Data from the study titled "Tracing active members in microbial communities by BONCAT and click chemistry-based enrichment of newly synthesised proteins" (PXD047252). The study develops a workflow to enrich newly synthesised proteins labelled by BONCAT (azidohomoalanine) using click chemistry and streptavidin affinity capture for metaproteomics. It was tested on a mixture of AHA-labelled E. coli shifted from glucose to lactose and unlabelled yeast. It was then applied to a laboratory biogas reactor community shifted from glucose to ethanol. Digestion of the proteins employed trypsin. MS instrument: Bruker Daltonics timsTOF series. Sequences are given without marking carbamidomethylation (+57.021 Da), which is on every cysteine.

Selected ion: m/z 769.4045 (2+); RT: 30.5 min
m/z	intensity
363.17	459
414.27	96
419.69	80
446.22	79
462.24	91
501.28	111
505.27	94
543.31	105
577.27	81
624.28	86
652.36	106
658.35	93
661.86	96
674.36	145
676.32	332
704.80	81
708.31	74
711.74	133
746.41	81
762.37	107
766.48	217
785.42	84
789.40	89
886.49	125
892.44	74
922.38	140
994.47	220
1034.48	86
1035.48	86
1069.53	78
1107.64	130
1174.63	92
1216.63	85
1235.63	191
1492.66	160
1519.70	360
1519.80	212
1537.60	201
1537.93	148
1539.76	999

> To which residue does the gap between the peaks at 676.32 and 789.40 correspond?
It works out to 113.08, which fits leucine or isoleucine (L/I) (residue mass 113.08).

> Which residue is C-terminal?
Threonine (T)

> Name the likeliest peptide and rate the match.
YAQVDVIKSETIAT 99%

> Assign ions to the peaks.
363.17 is b3, 446.22 is int(KSET), 462.24 is b4, 577.27 is b5, 652.36 is y12++, 674.36 is b12++, 676.32 is b6, 789.40 is b7, 1216.63 is b11-H2O